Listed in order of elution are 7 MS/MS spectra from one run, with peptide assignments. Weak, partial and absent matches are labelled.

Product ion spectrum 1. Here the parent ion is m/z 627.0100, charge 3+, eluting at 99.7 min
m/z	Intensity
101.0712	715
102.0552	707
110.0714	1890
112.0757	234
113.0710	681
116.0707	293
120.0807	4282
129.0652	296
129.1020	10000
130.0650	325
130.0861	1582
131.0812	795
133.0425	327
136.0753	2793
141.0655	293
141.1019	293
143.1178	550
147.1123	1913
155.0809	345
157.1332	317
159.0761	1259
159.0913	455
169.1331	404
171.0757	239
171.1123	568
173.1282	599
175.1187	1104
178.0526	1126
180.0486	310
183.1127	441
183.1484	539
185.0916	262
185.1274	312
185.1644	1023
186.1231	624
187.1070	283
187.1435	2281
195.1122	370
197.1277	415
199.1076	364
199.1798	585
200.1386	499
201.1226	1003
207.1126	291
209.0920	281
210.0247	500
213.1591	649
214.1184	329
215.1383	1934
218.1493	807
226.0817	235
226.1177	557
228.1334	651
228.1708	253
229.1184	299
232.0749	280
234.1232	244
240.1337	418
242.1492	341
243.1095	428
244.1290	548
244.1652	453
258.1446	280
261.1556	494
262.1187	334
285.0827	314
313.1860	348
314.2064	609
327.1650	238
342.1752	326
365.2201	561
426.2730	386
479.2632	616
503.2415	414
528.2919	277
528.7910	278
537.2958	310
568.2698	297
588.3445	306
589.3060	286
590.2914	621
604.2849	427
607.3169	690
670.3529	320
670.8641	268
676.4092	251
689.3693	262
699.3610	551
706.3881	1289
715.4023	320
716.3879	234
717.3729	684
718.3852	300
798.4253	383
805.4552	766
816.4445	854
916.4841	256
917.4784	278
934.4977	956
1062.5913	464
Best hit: TGTDKTLVKEVVQNFAK at M+1
Reliability: probable, 90%
Bonds covered: 12 of 16; Protein match: Coactosin-like protein (COTL1, Q14019)
Matched peaks: y1 at 147.1123, y2 at 218.1493, y3 at 365.2201, y3^2 at 183.1127, y4 at 479.2632, y4^2 at 240.1337, y5 at 607.3169, y6 at 706.3881, y7 at 805.4552, y8 at 934.4977, y9 at 1062.5913, b2 at 159.0761, b5 at 503.2415, b7 at 717.3729, b8 at 816.4445, b10^2 at 537.2958, y1-H2O at 129.1020, y1-NH3 at 130.0861, y2-H2O at 200.1386, y2-NH3 at 201.1226, y5-NH3 at 590.2914, y8-H2O at 916.4841, y8-NH3 at 917.4784, b2-H2O at 141.0655, b7-H2O at 699.3610, b10-H2O^2 at 528.2919, a2 at 131.0812, internal TLV at 314.2064, internal VQN at 342.1752, immonium Q at 101.0712, immonium E at 102.0552, immonium F at 120.0807, b10-H2O^2+i at 528.7910

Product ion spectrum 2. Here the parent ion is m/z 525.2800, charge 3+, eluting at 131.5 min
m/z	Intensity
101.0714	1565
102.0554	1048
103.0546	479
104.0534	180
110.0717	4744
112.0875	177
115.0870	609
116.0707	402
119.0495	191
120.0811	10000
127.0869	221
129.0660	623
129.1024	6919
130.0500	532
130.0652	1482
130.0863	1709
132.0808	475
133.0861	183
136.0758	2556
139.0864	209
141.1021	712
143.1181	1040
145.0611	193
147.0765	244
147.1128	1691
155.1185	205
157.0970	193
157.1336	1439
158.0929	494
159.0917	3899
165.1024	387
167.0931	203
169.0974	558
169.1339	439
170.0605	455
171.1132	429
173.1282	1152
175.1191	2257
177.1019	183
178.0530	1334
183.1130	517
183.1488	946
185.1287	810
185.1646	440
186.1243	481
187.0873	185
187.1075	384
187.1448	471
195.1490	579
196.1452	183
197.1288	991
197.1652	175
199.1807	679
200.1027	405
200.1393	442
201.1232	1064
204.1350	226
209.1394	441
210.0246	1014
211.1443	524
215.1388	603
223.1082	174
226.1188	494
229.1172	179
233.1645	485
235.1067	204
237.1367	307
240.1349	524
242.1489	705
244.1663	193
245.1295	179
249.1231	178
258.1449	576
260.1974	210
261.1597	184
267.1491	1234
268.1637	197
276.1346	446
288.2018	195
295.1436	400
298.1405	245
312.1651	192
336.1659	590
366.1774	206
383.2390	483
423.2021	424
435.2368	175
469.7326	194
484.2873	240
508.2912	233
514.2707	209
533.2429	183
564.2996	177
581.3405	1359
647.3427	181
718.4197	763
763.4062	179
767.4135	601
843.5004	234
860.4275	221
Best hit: FFQLAAQWPTHVK at M+1
Reliability: likely, 70%
Also possible: FFQLAAQ(deam)WPTHVK (unlikely, 15%)
Deamidation and a 13C precursor both add about 1 Da.
Protein match: Phosphofurin acidic cluster sorting protein 1 (PACS1, Q6VY07)
Matched peaks for the leading candidate: y1 at 147.1128, y3 at 383.2390, y4 at 484.2873, y5 at 581.3405, y6 at 767.4135, b2 at 295.1436, b3 at 423.2021, y1-H2O at 129.1024, y1-NH3 at 130.0863, a2 at 267.1491, internal PTH at 336.1659, internal PTHV at 435.2368, immonium Q at 101.0714, immonium H at 110.0717, immonium F at 120.0811, immonium W at 159.0917

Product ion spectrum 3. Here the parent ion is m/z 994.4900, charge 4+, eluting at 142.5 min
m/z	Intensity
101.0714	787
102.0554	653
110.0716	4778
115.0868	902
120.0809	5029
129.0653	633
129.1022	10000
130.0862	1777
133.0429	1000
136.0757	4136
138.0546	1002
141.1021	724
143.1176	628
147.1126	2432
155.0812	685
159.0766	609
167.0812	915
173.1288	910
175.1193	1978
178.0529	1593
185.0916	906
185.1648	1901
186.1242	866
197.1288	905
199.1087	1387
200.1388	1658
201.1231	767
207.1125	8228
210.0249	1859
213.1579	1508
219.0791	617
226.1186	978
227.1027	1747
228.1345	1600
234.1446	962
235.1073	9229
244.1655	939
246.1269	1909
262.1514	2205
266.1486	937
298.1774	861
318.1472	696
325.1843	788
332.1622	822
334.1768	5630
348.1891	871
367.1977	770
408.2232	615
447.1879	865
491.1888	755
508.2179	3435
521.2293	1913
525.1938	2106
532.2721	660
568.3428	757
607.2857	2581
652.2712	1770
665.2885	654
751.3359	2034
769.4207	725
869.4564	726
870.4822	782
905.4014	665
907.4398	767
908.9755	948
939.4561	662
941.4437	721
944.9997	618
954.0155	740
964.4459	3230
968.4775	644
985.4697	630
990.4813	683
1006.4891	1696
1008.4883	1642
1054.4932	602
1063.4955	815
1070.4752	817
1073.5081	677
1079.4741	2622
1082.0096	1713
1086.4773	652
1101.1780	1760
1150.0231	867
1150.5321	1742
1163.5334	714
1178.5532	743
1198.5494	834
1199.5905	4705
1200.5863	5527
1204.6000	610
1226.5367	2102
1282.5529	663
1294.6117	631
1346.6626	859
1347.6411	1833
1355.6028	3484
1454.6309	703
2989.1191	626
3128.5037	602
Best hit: SFVLNLGKDSNNLC(cam)LHFNPRFN(deam)AHGDANTIVC(cam)NSK
Reliability: likely, 65%
Also possible: SFVLNLGKDSNNLC(cam)LHFN(deam)PRFNAHGDANTIVC(cam)NSK (unlikely, 15%); SFVLNLGKDSNNLC(cam)LHFNPRFNAHGDANTIVC(cam)NSK at M+1 (unlikely, 10%); another sequence or form (unlikely, 10%)
Protein match: Galectin-1 (LGALS1, P09382)
Matched peaks for the leading candidate: y1 at 147.1126, y2 at 234.1446, y3 at 348.1891, y4 at 508.2179, y5 at 607.2857, y9 at 1006.4891, y11 at 1178.5532, y14^2 at 751.3359, y19^2 at 1082.0096, y20^2 at 1150.5321, y29^3 at 1101.1780, b2 at 235.1073, b3 at 334.1768, b26^3 at 990.4813, y1-H2O at 129.1022, y1-NH3 at 130.0862, y4-NH3 at 491.1888, y19-NH3^2 at 1073.5081, y21-NH3^2 at 1198.5494, a2 at 207.1125, immonium H at 110.0716, immonium F at 120.0809, immonium C(cam) at 133.0429

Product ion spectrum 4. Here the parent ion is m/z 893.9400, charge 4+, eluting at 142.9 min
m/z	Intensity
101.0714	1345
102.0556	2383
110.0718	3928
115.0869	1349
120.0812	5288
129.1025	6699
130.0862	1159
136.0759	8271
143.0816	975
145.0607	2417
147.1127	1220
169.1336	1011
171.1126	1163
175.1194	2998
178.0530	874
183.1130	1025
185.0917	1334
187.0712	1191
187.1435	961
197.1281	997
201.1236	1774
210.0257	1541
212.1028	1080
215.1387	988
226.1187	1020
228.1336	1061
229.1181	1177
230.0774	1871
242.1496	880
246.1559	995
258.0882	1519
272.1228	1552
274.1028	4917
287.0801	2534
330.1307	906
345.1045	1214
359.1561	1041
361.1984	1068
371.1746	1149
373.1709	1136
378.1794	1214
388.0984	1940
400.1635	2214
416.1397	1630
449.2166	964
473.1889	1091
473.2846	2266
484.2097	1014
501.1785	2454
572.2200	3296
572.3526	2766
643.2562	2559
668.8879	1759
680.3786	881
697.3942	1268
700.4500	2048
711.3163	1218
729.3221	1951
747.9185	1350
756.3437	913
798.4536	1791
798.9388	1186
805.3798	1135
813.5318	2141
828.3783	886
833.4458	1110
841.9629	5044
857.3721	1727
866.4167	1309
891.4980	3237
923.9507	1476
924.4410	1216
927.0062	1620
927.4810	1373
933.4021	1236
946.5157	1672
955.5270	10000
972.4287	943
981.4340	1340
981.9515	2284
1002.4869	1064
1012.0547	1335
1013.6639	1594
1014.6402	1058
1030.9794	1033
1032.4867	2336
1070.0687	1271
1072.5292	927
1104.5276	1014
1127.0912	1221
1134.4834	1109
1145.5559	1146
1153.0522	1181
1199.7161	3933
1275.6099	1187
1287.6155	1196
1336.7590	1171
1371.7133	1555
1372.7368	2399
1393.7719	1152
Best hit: VGDSPC(cam)LGAGGYADN(deam)DIGAVSTTGHGESILKVNLAR
Reliability: probable, 85%
Also possible: VGDSPC(cam)LGAGGYADNDIGAVSTTGHGESILKVNLAR at M+1 (unlikely, 15%)
Deamidation and a 13C precursor both add about 1 Da.
Error: +2.7 ppm; Bonds covered: 23 of 35; Protein match: Isoaspartyl peptidase/L-asparaginase (ASRGL1, Q7L266)
Matched peaks for the leading candidate: y1 at 175.1194, y2 at 246.1559, y4 at 473.2846, y5 at 572.3526, y6 at 700.4500, y7 at 813.5318, y9 at 1013.6639, y11 at 1199.7161, y12 at 1336.7590, y12^2 at 668.8879, y13 at 1393.7719, y13^2 at 697.3942, y14^2 at 747.9185, y15^2 at 798.4536, y16^2 at 841.9629, y17^2 at 891.4980, y18^2 at 927.0062, y19^2 at 955.5270, y20^2 at 1012.0547, y22^2 at 1127.0912, b3 at 272.1228, b4 at 359.1561, b7 at 729.3221, b9 at 857.3721, b12 at 1134.4834, y16-NH3^2 at 833.4458, y19-H2O^2 at 946.5157, b7-H2O at 711.3163, a2 at 129.1025, internal LG at 171.1126, internal SI-H2O at 183.1130, internal SP at 185.0917, internal AD at 187.0712, internal SI at 201.1236, internal NL at 228.1336, internal DI at 229.1181, internal LGA at 242.1496, internal PC(cam) at 258.0882, internal GES at 274.1028, internal PC(cam)L at 371.1746, immonium E at 102.0556, immonium H at 110.0718, immonium Y at 136.0759

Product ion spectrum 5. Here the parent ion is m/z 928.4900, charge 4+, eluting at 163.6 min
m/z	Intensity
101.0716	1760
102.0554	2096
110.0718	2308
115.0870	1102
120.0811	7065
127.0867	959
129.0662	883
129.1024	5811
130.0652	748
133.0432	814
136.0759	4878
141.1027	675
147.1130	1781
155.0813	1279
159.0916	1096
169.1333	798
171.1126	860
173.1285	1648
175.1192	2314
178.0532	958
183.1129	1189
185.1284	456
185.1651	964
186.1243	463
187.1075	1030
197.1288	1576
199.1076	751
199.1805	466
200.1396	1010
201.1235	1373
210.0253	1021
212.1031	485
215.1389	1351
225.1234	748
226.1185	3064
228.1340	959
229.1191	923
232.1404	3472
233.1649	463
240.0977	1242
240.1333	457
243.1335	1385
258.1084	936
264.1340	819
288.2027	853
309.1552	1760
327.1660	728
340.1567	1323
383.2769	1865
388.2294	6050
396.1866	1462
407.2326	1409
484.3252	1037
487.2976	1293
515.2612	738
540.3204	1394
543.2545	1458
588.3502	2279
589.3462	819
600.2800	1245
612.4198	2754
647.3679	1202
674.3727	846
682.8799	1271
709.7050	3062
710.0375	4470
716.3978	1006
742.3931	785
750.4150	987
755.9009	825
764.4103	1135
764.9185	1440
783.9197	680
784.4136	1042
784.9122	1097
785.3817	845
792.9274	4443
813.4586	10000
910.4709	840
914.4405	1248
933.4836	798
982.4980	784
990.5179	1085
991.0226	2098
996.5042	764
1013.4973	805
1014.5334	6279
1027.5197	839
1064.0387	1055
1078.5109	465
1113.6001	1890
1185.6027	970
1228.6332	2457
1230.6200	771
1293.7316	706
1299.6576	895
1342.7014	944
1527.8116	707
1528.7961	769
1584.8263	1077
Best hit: RLITKPQNLNDAYGPPSNFLEIDVSNPQTVGVGR at M+1
Reliability: likely, 70%
Also possible: RLITKPQNLNDAYGPPSN(deam)FLEIDVSNPQTVGVGR (unlikely, 20%)
Protein match: Sorting nexin-3 (SNX3, O60493)
Matched peaks for the leading candidate: y1 at 175.1192, y2 at 232.1404, y4 at 388.2294, y5 at 487.2976, y6 at 588.3502, y7 at 716.3978, y8 at 813.4586, y8^2 at 407.2326, y10 at 1014.5334, y11 at 1113.6001, y12 at 1228.6332, b3 at 383.2769, b4 at 484.3252, b5 at 612.4198, b11 at 1293.7316, b11^2 at 647.3679, b12^2 at 682.8799, b13 at 1527.8116, b13^2 at 764.4103, b14^2 at 792.9274, b18^2 at 990.5179, b19^3 at 709.7050, y9-NH3 at 910.4709, b2-NH3^2 at 127.0867, b12-NH3^2 at 674.3727, b13-NH3^2 at 755.9009, b14-H2O^2 at 783.9197, b14-NH3^2 at 784.4136, internal GP at 155.0813, internal TV-CO at 173.1285, internal TV-H2O at 183.1129, internal VS at 187.1075, internal IT-H2O at 197.1288, internal NL-CO at 200.1396, internal TV at 201.1235, internal NP at 212.1031, internal IT at 215.1389, internal LE-H2O at 225.1234, internal PQ at 226.1185, internal NL at 228.1340, internal ID at 229.1191, internal LE at 243.1335, internal PQT-H2O at 309.1552, internal PQT at 327.1660, internal PPSN at 396.1866, internal PPSNF at 543.2545, immonium Q at 101.0716, immonium E at 102.0554, immonium F at 120.0811, immonium Y at 136.0759, b19^3+i at 710.0375, b13^2+i at 764.9185, b14-NH3^2+i at 784.9122, b18^2+i at 991.0226

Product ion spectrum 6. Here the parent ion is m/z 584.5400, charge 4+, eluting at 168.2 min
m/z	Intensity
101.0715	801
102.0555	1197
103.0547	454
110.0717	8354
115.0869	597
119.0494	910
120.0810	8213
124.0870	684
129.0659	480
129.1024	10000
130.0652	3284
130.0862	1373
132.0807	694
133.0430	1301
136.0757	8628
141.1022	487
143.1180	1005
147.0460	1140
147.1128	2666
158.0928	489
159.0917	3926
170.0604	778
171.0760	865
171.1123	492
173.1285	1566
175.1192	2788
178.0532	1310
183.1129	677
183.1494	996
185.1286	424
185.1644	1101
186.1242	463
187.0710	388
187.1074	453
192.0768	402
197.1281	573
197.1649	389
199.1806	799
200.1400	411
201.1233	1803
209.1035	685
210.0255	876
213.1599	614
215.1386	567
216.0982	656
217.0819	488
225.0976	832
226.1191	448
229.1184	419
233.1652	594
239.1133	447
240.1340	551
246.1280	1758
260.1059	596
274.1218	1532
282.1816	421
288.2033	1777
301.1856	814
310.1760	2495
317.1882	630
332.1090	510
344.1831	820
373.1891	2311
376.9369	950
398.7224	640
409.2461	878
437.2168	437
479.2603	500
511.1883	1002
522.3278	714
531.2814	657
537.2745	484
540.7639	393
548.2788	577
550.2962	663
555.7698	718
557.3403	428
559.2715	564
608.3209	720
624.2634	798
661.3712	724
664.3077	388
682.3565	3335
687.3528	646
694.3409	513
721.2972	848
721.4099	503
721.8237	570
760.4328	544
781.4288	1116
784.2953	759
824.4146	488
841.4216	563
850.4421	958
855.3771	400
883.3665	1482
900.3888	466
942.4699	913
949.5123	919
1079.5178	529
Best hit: HSDGNLC(cam)VKVTDDLVC(cam)LVYK
Reliability: confident, 99%
Error: -1.7 ppm; Bonds covered: 12 of 19; Protein match: Signal recognition particle 9 kDa protein (SRP9, P49458)
Matched peaks: y1 at 147.1128, y2 at 310.1760, y3 at 409.2461, y4 at 522.3278, y5 at 682.3565, y6 at 781.4288, b2 at 225.0976, b5 at 511.1883, b6 at 624.2634, b7 at 784.2953, b8 at 883.3665, b10^2 at 555.7698, y1-H2O at 129.1024, y1-NH3 at 130.0862, a8 at 855.3771, internal TDD at 332.1090, internal LC(cam)V at 373.1891, immonium H at 110.0717, immonium C(cam) at 133.0430, immonium Y at 136.0757

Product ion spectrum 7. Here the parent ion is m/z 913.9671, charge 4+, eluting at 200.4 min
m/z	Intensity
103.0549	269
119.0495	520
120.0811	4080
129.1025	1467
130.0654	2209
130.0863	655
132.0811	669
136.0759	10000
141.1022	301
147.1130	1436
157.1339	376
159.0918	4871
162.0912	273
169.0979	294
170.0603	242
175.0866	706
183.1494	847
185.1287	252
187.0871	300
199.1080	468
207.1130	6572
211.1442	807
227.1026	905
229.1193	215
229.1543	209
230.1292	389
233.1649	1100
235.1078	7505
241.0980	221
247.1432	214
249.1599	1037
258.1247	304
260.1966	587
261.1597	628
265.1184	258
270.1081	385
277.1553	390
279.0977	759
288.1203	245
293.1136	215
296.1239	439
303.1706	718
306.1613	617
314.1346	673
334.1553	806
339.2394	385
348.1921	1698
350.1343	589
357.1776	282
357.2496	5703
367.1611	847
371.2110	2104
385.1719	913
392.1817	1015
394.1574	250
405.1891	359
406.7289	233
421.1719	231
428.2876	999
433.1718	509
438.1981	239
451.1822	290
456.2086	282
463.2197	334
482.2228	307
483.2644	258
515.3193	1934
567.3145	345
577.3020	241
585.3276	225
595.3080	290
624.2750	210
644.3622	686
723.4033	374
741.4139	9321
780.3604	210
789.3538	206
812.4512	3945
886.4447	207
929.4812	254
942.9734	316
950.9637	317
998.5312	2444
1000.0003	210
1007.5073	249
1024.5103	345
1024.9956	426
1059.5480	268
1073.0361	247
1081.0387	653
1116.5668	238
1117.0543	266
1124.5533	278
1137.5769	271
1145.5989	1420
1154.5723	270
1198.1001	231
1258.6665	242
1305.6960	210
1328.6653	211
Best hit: YALYDATYETKESKKEDLVFIFWAPESAPLK
Reliability: probable, 90%
Error: +0.1 ppm; Bonds covered: 14 of 30
Matched peaks: y1 at 147.1130, y2 at 260.1966, y3 at 357.2496, y4 at 428.2876, y5 at 515.3193, y6 at 644.3622, y7 at 741.4139, y7^2 at 371.2110, y8 at 812.4512, y8^2 at 406.7289, y9 at 998.5312, y10 at 1145.5989, b2 at 235.1078, b3 at 348.1921, b19^2 at 1124.5533, b20^2 at 1198.1001, y1-H2O at 129.1025, y1-NH3 at 130.0863, y3-H2O at 339.2394, y5-H2O^2 at 249.1599, y7-H2O at 723.4033, b7-H2O at 780.3604, a2 at 207.1130, internal AP-CO at 141.1022, internal AL-CO at 157.1339, internal AP at 169.0979, internal PL-CO at 183.1494, internal AL at 185.1287, internal PE-CO at 199.1080, internal PL at 211.1442, internal PE at 227.1026, internal DL at 229.1193, internal WA-CO at 230.1292, internal FI-CO at 233.1649, internal VF at 247.1432, internal WA at 258.1247, internal FI at 261.1597, internal TY at 265.1184, internal DAT-H2O at 270.1081, internal LY at 277.1553, internal YD at 279.0977, internal DAT at 288.1203, internal YE at 293.1136, internal PES-H2O at 296.1239, internal FW-CO at 306.1613, internal PES at 314.1346, internal FW at 334.1553, internal YDA at 350.1343, internal APES at 385.1719, internal LYD at 392.1817, internal FWA at 405.1891, internal YDAT at 451.1822, internal ALYD at 463.2197, internal PESAP at 482.2228, internal PESAPL at 595.3080, immonium F at 120.0811, immonium Y at 136.0759, immonium W at 159.0918

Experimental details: Species of origin: Homo sapiens. Recorded for this sample: material: peripheral blood mononuclear cells; treatment: inflammatory stimulation plus dexamethasone; extract: cytoplasmic proteins. Digestion enzyme: trypsin. Fragmentation | HCD.